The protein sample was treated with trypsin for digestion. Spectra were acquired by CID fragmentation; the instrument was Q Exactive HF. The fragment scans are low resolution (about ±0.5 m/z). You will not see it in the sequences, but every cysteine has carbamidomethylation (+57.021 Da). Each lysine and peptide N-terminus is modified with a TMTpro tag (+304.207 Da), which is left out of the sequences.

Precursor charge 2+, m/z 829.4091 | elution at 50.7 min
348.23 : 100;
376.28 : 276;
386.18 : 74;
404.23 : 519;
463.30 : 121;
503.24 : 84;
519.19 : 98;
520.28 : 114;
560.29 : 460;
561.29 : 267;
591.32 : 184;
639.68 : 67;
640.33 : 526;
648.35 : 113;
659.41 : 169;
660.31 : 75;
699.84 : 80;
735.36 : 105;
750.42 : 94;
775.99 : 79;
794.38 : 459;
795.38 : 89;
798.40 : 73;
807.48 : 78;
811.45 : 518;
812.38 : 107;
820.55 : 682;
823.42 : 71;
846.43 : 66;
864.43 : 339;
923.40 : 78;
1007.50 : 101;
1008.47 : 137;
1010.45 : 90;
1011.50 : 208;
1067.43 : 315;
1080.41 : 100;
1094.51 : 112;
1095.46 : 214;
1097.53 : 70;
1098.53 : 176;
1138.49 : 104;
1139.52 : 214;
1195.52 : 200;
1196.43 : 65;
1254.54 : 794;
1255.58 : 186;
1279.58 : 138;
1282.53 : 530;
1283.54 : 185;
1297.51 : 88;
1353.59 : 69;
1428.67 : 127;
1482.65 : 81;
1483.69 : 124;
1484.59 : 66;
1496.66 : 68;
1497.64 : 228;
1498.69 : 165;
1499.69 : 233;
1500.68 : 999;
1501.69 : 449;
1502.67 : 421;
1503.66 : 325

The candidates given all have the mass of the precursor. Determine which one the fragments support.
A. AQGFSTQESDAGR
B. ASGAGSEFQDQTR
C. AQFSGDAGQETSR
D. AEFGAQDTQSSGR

The answer is B. Count of matched b and y ions: 6 for A, 20 for B, 5 for C and 5 for D.

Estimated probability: 0.99
Fragment assignments: 404.23 y3 | 519.19 y4 | 794.38 y6 | 923.40 y7 | 1010.45 y8 | 1067.43 y9 | 1138.49 y10 | 1195.52 y11 | 1282.53 y12 | 376.28 b1 | 463.30 b2 | 520.28 b3 | 591.32 b4 | 648.35 b5 | 735.36 b6 | 864.43 b7 | 1011.50 b8 | 1139.52 b9 | 1254.54 b10 | 1483.69 b12 | 386.18 y3-H2O | 503.24 b3-NH3 | 846.43 b7-H2O | 348.23 a1 | 820.55 precursor-H2O^2 | 795.38 y6+i | 1196.43 y11+i | 1255.58 b10+i | 1283.54 y12+i | 1484.59 b12+i